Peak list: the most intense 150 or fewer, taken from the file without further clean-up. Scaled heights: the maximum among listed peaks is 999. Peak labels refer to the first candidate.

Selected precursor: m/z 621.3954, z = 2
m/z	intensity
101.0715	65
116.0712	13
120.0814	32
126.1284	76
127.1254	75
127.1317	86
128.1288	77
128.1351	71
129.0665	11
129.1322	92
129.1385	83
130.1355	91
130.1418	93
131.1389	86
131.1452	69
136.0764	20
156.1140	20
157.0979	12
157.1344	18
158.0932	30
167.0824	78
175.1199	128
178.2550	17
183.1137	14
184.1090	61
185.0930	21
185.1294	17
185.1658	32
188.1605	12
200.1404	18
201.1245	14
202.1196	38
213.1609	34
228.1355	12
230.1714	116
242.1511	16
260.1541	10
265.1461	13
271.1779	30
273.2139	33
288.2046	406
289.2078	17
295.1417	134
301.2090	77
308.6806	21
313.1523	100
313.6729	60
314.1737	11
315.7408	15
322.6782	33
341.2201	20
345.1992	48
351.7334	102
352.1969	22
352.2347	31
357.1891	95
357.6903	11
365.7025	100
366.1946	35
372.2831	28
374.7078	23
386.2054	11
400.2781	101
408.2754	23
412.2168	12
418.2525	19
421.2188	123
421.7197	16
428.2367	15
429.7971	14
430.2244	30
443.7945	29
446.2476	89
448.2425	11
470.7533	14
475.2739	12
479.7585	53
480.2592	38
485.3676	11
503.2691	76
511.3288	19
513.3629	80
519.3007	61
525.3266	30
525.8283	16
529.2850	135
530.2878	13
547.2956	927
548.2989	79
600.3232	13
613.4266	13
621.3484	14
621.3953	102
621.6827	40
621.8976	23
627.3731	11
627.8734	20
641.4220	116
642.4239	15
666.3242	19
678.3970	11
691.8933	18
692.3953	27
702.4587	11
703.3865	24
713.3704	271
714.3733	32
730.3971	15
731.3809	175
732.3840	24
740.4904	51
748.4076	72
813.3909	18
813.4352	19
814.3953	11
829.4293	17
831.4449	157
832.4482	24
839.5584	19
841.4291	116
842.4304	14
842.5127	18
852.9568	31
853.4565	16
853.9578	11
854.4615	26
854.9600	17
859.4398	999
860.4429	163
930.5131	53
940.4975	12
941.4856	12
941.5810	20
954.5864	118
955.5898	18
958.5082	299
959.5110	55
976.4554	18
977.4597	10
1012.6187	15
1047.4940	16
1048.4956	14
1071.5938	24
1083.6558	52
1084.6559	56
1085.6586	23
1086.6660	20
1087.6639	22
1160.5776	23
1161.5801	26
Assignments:
ion	m/z
y1	175.1199
y2	288.2046
y7	842.5127
y8	941.5810
b1	301.2090
b2	400.2781
b3	513.3629
b4	641.4220
b5	740.4904
b6	839.5584
b7	954.5864
y1-NH3	158.0932
y2-NH3	271.1779
y3-NH3	386.2054
a1	273.2139
a2	372.2831
a3	485.3676
a4	613.4266
precursor 2+	621.3953
Imm-Q	101.0715
intact tag	230.1714
reporter	126.1284
reporter	127.1254
reporter	127.1317
reporter	128.1288
reporter	128.1351
reporter	129.1322
reporter	129.1385
reporter	130.1355
reporter	130.1418
reporter	131.1389
reporter	131.1452
y2 M+1	289.2078
precursor 2+ M+1	621.8976
b4 M+1	642.4239
b7 M+1	955.5898
ID: [+229.1629]-AVIQVVDIR
Confidence: confident
Modified residues: a TMT 6/10/11-plex tag on the N-terminus
Calculated mass: 1240.7706 Da
Precursor mass error: +4.5 ppm
Share of listed intensity explained: 28%
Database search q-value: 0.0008
Source protein: Probable GTP-binding protein EngB (engB, B8FVH0)
Location: 109-117
Species: Desulfitobacterium hafniense
Looks chimeric with: [+229.1629]-K[+229.1629]DLAYFGEFGTR (3+), giving y4 480.2592, y6 666.3242, b2 702.4587, y7 813.3909, y8 976.4554, y9 1047.4940, y10 1160.5776

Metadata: The sample comes from Desulfitobacterium hafniense DCB-2. Proteins were proteolysed with trypsin. Mass spectrometer: Orbitrap Fusion Lumos. Fragmentation method: HCD.